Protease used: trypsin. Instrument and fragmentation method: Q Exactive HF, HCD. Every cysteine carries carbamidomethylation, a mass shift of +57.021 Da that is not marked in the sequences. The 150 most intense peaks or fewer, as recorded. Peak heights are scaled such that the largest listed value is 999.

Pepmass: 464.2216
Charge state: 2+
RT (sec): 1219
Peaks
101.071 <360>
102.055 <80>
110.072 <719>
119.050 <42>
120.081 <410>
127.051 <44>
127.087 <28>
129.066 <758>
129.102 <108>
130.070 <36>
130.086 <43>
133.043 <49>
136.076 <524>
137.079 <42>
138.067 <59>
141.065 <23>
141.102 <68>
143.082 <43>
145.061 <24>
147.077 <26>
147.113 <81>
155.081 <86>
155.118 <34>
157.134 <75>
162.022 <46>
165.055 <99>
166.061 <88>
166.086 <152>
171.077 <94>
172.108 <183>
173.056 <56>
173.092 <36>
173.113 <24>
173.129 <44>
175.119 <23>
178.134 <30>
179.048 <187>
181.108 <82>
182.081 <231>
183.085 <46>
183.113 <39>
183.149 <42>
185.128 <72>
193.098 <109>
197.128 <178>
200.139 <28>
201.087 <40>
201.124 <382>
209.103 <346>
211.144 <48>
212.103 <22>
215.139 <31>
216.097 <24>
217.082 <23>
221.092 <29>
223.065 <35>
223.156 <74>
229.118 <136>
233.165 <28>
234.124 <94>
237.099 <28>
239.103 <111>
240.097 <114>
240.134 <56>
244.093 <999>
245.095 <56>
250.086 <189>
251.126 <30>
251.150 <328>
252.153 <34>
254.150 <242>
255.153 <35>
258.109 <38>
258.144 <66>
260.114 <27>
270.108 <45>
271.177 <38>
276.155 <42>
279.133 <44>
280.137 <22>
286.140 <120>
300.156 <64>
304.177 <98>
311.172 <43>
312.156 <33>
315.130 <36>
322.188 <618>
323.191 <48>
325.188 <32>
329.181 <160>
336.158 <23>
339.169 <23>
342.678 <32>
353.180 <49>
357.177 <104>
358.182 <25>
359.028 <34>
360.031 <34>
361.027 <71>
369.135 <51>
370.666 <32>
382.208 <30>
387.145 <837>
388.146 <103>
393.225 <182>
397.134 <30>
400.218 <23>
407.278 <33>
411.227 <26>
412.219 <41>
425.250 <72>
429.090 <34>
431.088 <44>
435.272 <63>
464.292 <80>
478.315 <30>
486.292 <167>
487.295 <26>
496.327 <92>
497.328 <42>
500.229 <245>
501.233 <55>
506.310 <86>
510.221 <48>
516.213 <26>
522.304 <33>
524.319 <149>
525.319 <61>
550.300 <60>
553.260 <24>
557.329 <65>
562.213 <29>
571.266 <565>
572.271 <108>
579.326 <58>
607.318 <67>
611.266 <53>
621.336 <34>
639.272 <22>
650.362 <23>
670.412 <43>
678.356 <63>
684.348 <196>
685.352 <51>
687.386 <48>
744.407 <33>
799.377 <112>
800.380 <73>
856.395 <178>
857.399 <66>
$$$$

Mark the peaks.
179.048 y1 +C | 250.086 y2 +A | 387.145 y3 +H | 500.229 y4 +L | 571.266 y5 +A | 286.140 y5++ | 684.348 y6 +L | 342.678 y6++ | 799.377 y7 +D | 856.395 y8 +G | 129.066 b2 +AG | 244.093 b3 +D | 357.177 b4 +L | 678.356 b7 +ALH | 369.135 y3-H2O | 339.169 b4-H2O | 101.071 a2 | 216.097 a3 | 329.181 a4 | 650.362 a7 | 145.061 int(GD-CO) | 157.134 int(LA-CO) | 173.056 int(GD) | 181.108 int(HA-CO) | 185.128 int(LA) | 201.124 int(DL-CO) | 209.103 int(HA) | 223.156 int(LH-CO) | 229.118 int(DL) | 251.150 int(LH) | 300.156 int(DLA) | 322.188 int(ALH) | 393.225 int(ALHA) | 435.272 int(LALH) | 110.072 imm(H) | 133.043 imm(C(cam)) | 130.070 b2 isotope | 245.095 b3 isotope | 252.153 int(LH) isotope | 323.191 int(ALH) isotope | 358.182 b4 isotope | 388.146 y3 isotope | 501.233 y4 isotope | 572.271 y5 isotope | 685.352 y6 isotope | 800.380 y7 isotope | 857.399 y8 isotope

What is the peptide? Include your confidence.
  AGDLALHAC [0.99]

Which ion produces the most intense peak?
The ion observed at m/z 244.093 is b3. It represents the first 3 residues (AGD), charge 1+.

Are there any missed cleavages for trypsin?
Zero.

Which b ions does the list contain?
b2, b3, b4 and b7.

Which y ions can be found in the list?
y1, y2, y3, y4, y5, y6, y7 and y8.